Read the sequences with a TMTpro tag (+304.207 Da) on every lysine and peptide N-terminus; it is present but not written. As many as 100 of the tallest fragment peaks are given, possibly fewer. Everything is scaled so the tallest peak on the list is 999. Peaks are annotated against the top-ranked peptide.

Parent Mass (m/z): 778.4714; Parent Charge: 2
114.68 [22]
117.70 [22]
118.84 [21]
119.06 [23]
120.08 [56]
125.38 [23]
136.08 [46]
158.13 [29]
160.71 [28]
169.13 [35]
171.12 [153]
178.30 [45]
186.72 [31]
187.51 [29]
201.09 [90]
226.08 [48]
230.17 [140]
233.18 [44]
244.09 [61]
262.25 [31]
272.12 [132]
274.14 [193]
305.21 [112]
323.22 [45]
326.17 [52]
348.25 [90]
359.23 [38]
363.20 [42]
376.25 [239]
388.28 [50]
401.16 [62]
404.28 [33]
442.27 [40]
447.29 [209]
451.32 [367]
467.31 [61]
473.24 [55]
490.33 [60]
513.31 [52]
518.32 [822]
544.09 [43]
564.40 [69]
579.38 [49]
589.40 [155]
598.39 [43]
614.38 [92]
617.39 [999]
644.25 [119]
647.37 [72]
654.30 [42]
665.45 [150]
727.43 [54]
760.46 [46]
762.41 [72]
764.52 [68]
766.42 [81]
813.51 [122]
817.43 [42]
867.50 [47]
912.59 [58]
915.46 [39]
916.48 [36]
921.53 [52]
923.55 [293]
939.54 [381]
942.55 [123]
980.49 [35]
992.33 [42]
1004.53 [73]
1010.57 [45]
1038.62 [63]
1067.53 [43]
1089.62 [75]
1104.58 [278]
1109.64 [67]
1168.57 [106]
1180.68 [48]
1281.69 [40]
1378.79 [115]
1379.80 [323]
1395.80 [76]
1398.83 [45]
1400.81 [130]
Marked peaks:
120.08,Imm-F
305.21,intact tag
348.25,a1
376.25,b1
447.29,b2
451.32,y1
490.33,a3
518.32,b3
589.40,a4
598.39,y2
617.39,b4
727.43,y3
921.53,y5-H2O
939.54,y5
1038.62,y6
1109.64,y7
1180.68,y8
Assignment: AAAVP[+15.9949]VEFK (long shot, 30%)

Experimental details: The material is from Mus musculus. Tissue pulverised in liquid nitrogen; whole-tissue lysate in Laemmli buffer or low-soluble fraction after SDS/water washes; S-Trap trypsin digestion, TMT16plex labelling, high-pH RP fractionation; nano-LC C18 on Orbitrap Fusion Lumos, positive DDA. Experimental condition: strain: C57BL/6J; genotype: wild type; mixed in run: ages 6, 15, 24 and 30 months. Cleaved with trypsin. The instrument used was Orbitrap Fusion Lumos.